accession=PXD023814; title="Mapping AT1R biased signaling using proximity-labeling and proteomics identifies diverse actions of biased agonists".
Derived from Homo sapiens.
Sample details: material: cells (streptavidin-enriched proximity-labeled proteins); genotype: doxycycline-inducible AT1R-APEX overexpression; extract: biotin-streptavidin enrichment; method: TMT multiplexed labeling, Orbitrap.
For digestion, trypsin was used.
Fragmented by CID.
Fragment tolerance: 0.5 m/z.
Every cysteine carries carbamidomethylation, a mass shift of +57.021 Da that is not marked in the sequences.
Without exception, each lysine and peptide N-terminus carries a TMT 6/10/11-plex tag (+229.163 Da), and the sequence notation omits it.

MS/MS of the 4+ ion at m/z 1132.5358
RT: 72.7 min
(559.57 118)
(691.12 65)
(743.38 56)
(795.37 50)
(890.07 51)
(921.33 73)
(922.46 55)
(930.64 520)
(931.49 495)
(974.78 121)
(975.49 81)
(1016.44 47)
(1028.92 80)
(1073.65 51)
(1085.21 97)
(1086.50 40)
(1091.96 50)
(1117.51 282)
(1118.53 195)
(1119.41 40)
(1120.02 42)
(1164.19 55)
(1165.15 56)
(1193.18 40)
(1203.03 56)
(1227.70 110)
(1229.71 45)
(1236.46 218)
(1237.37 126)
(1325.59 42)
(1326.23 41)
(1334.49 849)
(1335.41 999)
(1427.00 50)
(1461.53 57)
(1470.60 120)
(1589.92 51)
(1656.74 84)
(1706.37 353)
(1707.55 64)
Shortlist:
1) VEYTPYEEGLHSVDVTYDGSPVPSSPFQVPVTEGCDPSR as its M+1 isotope | 45%
2) VEYTPYEEGLHSVDVTYDGSPVPSSPFQ[+0.9840]VPVTEGCDPSR | 5%
A deamidated peptide is hard to tell from a heavier isotope of the unmodified one.
Measured neutral mass: 4526.114 Da (M+1 peak)
Marked peaks, taking the likeliest candidate: 559.57 y(10)++, 691.12 y(6), 921.33 y(8), 922.46 y(8) isotope, 930.64 y(17)++, 974.78 b(15)++, 1028.92 y(19)++, 1117.51 y(10), 1118.53 y(10) isotope, 1164.19 b(18)++, 1236.46 b(20)++ or y(34)+++, 1334.49 b(22)++